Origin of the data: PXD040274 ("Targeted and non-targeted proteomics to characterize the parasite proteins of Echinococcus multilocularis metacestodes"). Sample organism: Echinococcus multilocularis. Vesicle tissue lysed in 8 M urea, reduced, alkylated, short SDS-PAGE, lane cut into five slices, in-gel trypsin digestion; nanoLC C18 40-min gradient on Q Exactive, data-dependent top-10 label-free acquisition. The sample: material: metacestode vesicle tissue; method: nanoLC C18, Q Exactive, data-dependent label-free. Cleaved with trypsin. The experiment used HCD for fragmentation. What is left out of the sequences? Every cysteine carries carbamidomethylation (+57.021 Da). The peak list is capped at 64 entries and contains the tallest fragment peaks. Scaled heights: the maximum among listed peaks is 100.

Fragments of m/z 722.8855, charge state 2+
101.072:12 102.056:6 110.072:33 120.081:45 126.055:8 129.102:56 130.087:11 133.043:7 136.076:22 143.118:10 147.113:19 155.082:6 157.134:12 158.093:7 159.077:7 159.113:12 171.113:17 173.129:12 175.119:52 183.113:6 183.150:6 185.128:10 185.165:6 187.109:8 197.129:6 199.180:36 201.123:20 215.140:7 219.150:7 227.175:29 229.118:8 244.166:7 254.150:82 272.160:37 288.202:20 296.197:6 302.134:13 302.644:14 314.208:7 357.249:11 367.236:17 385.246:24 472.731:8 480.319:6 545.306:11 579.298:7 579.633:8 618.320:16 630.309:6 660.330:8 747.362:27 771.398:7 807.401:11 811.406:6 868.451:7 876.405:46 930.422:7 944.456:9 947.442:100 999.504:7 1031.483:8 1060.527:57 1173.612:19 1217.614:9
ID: ASILLAEENSEIR, probability 0.99
Modifications: none | Chemical formula: C61H105N17O23 | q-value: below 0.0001 | From protein: Protein disulfide-isomerase (EmuJ_000094600, A0A087VY02) | Organism: Echinococcus multilocularis | Neutral mass: 1443.756 Da | Stretches of unproven order: A1-S2, N9-E11
Peak annotations: 947.442 (y8+), 254.150 (b3-H2O+), 1060.527 (y9+), 175.119 (y1+), 876.405 (y7+), 272.160 (b3+), 199.180 (int(IL-CO)), 227.175 (int(IL)), 747.362 (y6+), 385.246 (b4+), 201.123 (int(SI)), 288.202 (y2+), 1173.612 (y10+), 367.236 (b4-H2O+), 618.320 (y5+), 173.129 (int(SI-CO)), 157.134 (int(LA-CO)), 357.249 (a4+), 185.128 (int(LA)), 314.208 (int(SIL)), 244.166 (a3+), 158.093 (y1-NH3+), 159.077 (b2+), 930.422 (y8-NH3+), 102.056 (imm E), 480.319 (b5-H2O+), 296.197 (int(SIL-H2O)), 183.113 (int(SI-H2O))
Likely co-fragmented peptide: SVDLSHFDAAIDR, 2+, precursor 723.35. Ions: 187.109 (b2+), 302.134 (b3+), 545.306 (y5+), 660.330 (y6+), 807.401 (y7+), 944.456 (y8+), 1031.483 (y9+)